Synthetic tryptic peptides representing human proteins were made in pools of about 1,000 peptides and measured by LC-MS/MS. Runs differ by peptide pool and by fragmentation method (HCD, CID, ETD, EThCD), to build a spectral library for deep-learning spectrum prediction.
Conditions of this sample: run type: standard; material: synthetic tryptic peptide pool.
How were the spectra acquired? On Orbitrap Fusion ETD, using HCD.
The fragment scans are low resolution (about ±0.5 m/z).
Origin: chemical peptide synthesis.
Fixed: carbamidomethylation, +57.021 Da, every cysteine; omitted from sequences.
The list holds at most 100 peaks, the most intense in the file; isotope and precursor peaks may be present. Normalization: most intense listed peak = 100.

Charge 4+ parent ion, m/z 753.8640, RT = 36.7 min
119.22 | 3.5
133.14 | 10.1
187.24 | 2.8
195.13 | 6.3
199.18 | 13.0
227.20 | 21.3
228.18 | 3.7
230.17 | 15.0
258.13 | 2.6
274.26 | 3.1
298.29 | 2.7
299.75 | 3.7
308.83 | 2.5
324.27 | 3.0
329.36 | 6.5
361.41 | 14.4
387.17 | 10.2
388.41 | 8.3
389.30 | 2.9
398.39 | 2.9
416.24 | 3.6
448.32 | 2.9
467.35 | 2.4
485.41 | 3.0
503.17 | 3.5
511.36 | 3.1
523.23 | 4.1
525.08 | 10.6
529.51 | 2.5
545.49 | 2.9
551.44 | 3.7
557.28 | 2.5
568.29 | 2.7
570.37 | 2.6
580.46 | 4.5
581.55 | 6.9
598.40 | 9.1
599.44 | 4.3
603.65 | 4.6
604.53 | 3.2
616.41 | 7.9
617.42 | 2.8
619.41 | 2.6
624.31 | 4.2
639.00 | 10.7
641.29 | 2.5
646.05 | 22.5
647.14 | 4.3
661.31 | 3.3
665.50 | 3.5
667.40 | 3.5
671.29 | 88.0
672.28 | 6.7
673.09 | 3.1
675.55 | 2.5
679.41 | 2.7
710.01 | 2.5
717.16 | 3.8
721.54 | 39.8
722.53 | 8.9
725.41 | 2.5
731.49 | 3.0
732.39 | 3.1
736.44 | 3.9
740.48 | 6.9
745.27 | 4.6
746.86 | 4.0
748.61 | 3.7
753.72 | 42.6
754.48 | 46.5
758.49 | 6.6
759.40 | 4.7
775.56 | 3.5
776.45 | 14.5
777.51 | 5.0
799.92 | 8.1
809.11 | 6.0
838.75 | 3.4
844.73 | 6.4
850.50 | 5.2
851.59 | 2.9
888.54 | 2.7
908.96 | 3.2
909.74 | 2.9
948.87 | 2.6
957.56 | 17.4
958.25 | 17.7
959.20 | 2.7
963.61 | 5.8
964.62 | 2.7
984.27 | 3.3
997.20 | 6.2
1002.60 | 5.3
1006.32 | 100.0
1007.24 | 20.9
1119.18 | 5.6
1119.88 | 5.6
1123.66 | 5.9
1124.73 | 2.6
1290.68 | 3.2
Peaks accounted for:
m/z 624.31: y(5)+
m/z 721.54: y(6)+
m/z 361.41: y(6)++
m/z 850.50: y(7)+
m/z 963.61: y(8)+
m/z 1123.66: y(9)+
m/z 809.11: y(14)++
m/z 908.96: y(16)++
m/z 957.56: y(17)++
m/z 639.00: y(17)+++
m/z 1006.32: y(18)++
m/z 671.29: y(18)+++
m/z 1119.18: y(20)++
m/z 230.17: b(2)+
m/z 329.36: b(3)+
m/z 416.24: b(4)+
m/z 503.17: b(5)+
m/z 616.41: b(6)+
m/z 776.45: b(7)+
m/z 1002.60: b(9)+
m/z 598.40: b(6)-H2O+
m/z 799.92: y(21)+++ or y(14)-H2O++
m/z 617.42: b(6)+ iso1
m/z 722.53: y(6)+ iso1
m/z 777.51: b(7)+ iso1
m/z 851.59: y(7)+ iso1
m/z 964.62: y(8)+ iso1
m/z 1124.73: y(9)+ iso1
Call: TQVSSLCPEPPEAGVSHLCLEPPNTHR
Reliability: 99%
Modifications: only the fixed ones | Chemical formula: C127H202N38O43S2 | Explained intensity: 48% | Bonds covered: 15 of 26 | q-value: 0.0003 | Order taken from the database: T1-Q2, P8-E9, E12-A13, G14-L18, P23-R27